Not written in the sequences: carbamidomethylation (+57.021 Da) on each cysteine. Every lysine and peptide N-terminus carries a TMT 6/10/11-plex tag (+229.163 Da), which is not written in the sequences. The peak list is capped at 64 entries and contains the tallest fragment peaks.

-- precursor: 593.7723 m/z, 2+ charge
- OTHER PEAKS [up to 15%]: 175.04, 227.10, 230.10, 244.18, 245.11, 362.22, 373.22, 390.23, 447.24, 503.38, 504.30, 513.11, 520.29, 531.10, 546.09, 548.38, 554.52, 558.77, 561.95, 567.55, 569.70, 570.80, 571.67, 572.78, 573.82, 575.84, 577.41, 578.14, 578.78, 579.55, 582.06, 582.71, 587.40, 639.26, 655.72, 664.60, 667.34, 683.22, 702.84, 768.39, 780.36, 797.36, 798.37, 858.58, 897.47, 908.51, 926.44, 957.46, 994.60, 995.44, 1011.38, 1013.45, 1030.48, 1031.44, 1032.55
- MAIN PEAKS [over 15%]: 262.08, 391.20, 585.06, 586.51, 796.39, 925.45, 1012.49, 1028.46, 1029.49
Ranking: {"CNYEESR": "99%"}
Theoretical neutral mass: 1185.5287 Da; Error: +1.1 ppm; Share of listed intensity explained: 63%; Bond coverage: 6 of 6; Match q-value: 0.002; Observed mass: 1185.530 Da; Peptide ends: one end was not made by the enzyme; Order not shown by the fragments: none
Annotated peaks:
ion	m/z
y2-H2O	244.18
y2-NH3	245.11
y2	262.08
a1	362.22
y3-H2O	373.22
b1	390.23
y3	391.20
b2	504.30
precursor-H2O++	585.06
a3	639.26
b3	667.34
a4	768.39
y6-NH3	780.36
b4	796.39
y6	797.36
y6 isotope	798.37
a5	897.47
b5-NH3	908.51
b5	925.45
b5 isotope	926.44
b6	1012.49
b6 isotope	1013.45

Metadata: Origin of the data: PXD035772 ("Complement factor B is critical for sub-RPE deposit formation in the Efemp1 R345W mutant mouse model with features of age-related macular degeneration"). The sample material stems from Mus musculus. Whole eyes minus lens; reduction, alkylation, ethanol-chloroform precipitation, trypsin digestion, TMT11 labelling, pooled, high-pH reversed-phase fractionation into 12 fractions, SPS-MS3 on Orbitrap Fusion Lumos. Peptides were generated by digestion with trypsin. For these measurements the instrument was Orbitrap Fusion Lumos and fragmentation was done by CID. The fragment scans are low resolution (about ±0.5 m/z).